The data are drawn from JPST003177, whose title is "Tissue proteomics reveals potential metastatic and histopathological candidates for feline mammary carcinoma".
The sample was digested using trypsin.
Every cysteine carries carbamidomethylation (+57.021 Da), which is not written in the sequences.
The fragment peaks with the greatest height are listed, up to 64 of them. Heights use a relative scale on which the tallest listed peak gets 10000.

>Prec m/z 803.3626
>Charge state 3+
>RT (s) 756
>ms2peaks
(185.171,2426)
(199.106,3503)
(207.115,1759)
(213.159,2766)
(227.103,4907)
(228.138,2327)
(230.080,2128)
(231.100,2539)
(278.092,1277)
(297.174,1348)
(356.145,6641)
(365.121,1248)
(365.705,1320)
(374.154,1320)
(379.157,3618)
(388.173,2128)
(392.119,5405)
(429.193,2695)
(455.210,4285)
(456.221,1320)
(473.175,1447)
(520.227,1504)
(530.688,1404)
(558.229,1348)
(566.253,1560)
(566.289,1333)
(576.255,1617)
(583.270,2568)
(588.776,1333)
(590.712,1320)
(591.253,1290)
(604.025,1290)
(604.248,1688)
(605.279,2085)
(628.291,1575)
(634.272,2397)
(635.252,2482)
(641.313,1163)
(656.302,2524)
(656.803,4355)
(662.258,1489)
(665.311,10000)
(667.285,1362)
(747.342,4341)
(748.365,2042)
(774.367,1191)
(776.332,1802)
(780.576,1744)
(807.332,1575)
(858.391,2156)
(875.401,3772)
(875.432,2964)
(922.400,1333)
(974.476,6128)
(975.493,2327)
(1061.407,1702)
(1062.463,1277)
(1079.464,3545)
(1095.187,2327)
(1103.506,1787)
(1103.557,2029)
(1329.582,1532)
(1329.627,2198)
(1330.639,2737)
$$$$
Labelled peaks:
520.227,y4
634.272,y5 +N
747.342,y6 +L
875.401,y7 +Q
974.476,y8 +V
1103.506,y9 +E
1329.627,y11 +PE
665.311,y11++
213.159,b2 +IV
1079.464,b10
388.173,y3-NH3
858.391,y7-NH3
656.302,y11-H2O++
656.803,y11-NH3++
356.145,internal PEE
455.210,internal PEEV
583.270,internal PEEVQ
1330.639,y11 M+1
Peptide: IVDM[Oxidation]ESTEGTPEEVQLNDEEK (fairly confident, 90%)
Mods: oxidation on M4 | Formula: C98H158N24O44S | Calculated monoisotopic mass: 2407.0584 Da | Error: +3.1 ppm | Backbone bonds with an ion: 8 of 20 | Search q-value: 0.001 | Observed mass: 2407.066 Da